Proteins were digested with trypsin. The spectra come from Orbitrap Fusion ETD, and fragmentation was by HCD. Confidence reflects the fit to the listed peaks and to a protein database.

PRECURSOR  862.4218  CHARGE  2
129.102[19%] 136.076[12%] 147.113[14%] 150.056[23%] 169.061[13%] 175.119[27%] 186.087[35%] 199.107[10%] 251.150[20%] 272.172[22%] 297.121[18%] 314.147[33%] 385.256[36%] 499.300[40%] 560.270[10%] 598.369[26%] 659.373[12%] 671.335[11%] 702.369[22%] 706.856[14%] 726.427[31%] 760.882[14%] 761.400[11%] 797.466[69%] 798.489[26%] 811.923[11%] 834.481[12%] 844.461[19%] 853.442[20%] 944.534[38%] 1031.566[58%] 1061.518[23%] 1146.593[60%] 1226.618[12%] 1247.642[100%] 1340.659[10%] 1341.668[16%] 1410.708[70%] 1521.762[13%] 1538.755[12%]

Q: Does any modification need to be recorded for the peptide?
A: None.

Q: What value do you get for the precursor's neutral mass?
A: The expression (m/z − 1.00728) × 2 evaluates to 1722.829 Da.

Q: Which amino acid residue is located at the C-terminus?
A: Arginine [R].

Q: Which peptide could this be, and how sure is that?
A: GQQYTDSFAQVNPLR (0.99)

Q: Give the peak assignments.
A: 175.119 y1; 385.256 y3; 499.300 y4; 598.369 y5; 726.427 y6; 797.466 y7; 944.534 y8; 1031.566 y9; 1146.593 y10; 1247.642 y11; 1410.708 y12; 1538.755 y13; 186.087 b2; 314.147 b3; 760.882 y13-H2O++; 169.061 b2-NH3; 297.121 b3-NH3; 136.076 immonium Y

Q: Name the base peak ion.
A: The peak at m/z 1247.642 comes from y11, that is, the last 11 residues (TDSFAQVNPLR), charge 1+.

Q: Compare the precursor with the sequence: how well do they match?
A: Error in ppm: -2.0 (calculated m/z 862.4236).

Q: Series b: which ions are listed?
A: b2 and b3.

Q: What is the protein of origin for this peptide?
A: Glutathione S-transferase theta-3 (Gstt3, Q99L20), residues 38 to 52; it is shared, with other genes numbering 1.